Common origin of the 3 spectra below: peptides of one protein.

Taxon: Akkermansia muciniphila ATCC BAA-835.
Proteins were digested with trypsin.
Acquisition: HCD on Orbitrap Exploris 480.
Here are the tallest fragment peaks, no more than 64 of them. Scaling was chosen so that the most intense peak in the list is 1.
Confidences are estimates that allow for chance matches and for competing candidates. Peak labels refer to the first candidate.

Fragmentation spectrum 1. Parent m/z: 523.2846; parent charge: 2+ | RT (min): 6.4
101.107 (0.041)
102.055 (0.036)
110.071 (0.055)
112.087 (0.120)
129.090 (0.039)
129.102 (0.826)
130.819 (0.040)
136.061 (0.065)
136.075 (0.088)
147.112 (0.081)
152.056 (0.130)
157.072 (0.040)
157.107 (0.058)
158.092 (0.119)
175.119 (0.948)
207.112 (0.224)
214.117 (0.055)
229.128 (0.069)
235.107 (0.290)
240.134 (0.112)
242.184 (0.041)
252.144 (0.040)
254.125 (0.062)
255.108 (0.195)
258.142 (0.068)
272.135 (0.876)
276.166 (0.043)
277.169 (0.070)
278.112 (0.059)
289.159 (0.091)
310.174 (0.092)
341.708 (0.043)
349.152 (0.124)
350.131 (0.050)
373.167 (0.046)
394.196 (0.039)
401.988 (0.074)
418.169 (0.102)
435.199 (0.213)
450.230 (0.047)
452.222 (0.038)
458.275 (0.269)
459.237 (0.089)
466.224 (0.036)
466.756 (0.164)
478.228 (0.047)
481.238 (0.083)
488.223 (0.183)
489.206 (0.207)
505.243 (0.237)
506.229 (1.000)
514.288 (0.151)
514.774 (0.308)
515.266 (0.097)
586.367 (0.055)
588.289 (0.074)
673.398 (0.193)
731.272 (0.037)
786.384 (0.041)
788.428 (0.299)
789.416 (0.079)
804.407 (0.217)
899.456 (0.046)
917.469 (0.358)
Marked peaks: 175.12 (y1 +R), 458.28 (y4 +PSV), 586.37 (y5 +K), 673.40 (y6 +S), 788.43 (y7 +D), 917.47 (y8 +E), 459.24 (y8++), 258.14 (b2 +KE), 373.17 (b3 +D), 588.29 (b5 +SK), 157.11 (y1-H2O), 158.09 (y1-NH3), 899.46 (y8-H2O), 450.23 (y8-H2O++), 240.13 (b2-H2O), 101.11 (a1), 514.29 (parent-H2O++), 514.77 (parent-NH3++), 102.06 (E immonium), 112.09 (R-NH3 immonium)
Proposed peptide: KEDSKPSVR (prob. 0.99)

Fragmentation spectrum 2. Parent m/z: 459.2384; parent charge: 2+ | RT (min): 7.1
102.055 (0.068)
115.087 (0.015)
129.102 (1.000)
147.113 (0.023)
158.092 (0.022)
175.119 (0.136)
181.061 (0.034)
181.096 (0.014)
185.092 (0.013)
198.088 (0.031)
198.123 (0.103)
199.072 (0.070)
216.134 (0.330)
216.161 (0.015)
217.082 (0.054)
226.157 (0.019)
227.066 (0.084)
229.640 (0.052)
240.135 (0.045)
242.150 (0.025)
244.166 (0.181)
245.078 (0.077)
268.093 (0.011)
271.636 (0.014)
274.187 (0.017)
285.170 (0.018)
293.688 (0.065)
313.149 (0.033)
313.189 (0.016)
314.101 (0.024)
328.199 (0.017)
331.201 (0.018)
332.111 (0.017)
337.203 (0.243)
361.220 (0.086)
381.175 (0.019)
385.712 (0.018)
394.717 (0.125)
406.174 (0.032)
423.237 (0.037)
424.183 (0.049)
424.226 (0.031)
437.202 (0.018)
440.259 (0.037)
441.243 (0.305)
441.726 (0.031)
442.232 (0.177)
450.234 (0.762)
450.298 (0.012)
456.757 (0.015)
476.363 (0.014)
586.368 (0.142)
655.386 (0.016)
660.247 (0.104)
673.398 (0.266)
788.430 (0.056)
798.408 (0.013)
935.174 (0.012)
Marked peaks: 175.12 (y1 +R), 274.19 (y2 +V), 361.22 (y3 +S), 229.64 (y4++ +P), 586.37 (y5 +K), 293.69 (y5++), 673.40 (y6 +S), 337.20 (y6++), 788.43 (y7 +D), 394.72 (y7++), 245.08 (b2 +ED), 332.11 (b3 +S), 158.09 (y1-NH3), 440.26 (y4-H2O), 441.24 (y4-NH3), 285.17 (y5-NH3++), 655.39 (y6-H2O), 328.20 (y6-H2O++), 385.71 (y7-H2O++), 227.07 (b2-H2O), 314.10 (b3-H2O), 102.06 (a1), 217.08 (a2), 450.23 (parent-H2O++), 185.09 (PS internal), 198.12 (SK-H2O internal), 216.13 (SK internal), 226.16 (KP internal), 313.19 (SKP internal)
Proposed peptide: EDSKPSVR (prob. 0.99)

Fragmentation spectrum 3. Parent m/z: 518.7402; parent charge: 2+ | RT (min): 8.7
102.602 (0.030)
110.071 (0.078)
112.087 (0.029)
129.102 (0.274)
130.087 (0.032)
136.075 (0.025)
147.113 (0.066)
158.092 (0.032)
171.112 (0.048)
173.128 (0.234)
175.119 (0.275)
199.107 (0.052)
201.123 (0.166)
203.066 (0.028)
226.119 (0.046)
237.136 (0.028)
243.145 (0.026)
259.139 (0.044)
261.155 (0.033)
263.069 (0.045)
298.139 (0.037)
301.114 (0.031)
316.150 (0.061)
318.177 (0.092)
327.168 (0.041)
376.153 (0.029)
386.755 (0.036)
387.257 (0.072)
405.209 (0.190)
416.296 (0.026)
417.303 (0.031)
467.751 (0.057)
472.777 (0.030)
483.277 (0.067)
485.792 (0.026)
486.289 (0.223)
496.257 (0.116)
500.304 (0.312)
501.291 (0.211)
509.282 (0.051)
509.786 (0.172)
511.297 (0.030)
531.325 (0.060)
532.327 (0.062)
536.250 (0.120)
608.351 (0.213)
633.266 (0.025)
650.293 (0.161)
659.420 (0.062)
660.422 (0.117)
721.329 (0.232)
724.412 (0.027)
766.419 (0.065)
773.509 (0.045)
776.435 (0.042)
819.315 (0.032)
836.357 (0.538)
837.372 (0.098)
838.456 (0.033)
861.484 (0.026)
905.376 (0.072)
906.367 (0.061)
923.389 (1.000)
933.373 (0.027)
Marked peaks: 147.11 (y1 +K), 261.16 (y2 +N), 318.18 (y3 +G), 405.21 (y4 +S), 536.25 (y5 +M), 650.29 (y6 +N), 721.33 (y7 +A), 836.36 (y8 +D), 923.39 (y9 +S), 201.12 (b2 +IS), 316.15 (b3 +D), 129.10 (y1-H2O), 130.09 (y1-NH3), 243.15 (y2-H2O), 633.27 (y6-NH3), 905.38 (y9-H2O), 906.37 (y9-NH3), 298.14 (b3-H2O), 173.13 (a2), 203.07 (SD internal), 301.11 (DAN internal)
Proposed peptide: ISDANMSGNK (prob. 0.99)

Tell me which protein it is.
TonB-dependent receptor (Amuc_1684, B2UM58).

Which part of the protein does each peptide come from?
KEDSKPSVR (32-40), EDSKPSVR (33-40), ISDANMSGNK (131-140).

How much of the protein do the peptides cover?
The coverage comes to 19 of 668 residues, or 3%.